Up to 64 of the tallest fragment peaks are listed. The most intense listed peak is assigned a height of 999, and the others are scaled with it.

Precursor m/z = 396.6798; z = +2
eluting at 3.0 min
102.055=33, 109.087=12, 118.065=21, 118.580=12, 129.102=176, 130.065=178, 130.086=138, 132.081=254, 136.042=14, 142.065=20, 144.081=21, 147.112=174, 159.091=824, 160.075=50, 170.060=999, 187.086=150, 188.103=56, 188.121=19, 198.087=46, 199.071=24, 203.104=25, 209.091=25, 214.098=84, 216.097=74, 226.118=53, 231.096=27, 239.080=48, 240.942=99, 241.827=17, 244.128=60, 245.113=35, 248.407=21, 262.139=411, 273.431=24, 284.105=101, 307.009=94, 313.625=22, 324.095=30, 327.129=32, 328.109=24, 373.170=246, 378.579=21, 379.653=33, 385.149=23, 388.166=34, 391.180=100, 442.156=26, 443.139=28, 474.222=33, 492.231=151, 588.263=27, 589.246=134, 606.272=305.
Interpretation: WADSADK
How sure: moderate, 80%
Precursor neutral mass: 791.345 Da
Identified fragments: [(129.102, "y(1)-H2O"), (130.086, "y(1)-NH3"), (147.112, "y(1)"), (159.091, "imm(W)"), (244.128, "y(2)-H2O"), (245.113, "y(2)-NH3"), (262.139, "y(2)"), (388.166, "p-NH3²⁺"), (588.263, "y(6)-H2O"), (589.246, "y(6)-NH3"), (606.272, "y(6)")]

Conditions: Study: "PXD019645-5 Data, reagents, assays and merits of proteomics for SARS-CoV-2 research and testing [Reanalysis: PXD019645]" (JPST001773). The sample was digested using trypsin. Spectra from Orbitrap Fusion Lumos.